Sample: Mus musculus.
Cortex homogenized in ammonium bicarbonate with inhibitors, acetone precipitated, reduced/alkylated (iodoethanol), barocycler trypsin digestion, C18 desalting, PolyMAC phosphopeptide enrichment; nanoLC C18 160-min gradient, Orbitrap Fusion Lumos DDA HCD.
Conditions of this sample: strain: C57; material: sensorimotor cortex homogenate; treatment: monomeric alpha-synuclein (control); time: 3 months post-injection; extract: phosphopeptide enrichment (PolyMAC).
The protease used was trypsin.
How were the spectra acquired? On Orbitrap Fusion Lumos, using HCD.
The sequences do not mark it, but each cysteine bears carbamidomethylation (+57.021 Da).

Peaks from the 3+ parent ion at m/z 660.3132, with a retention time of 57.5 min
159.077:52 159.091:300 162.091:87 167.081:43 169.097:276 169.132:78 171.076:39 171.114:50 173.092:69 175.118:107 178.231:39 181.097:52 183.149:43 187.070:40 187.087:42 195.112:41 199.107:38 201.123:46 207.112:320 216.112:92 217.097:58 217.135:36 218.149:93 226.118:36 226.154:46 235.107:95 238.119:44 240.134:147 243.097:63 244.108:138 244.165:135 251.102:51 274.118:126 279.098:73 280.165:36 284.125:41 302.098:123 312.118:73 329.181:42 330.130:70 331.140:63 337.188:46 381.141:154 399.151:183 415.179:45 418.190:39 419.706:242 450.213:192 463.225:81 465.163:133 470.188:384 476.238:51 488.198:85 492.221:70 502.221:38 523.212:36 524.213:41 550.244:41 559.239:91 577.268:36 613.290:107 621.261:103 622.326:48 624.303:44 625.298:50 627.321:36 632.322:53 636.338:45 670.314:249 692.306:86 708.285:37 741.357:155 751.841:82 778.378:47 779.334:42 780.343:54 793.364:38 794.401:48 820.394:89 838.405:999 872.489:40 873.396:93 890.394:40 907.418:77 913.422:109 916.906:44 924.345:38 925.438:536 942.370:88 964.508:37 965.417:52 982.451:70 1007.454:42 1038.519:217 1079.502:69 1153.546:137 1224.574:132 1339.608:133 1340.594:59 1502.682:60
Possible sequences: unknown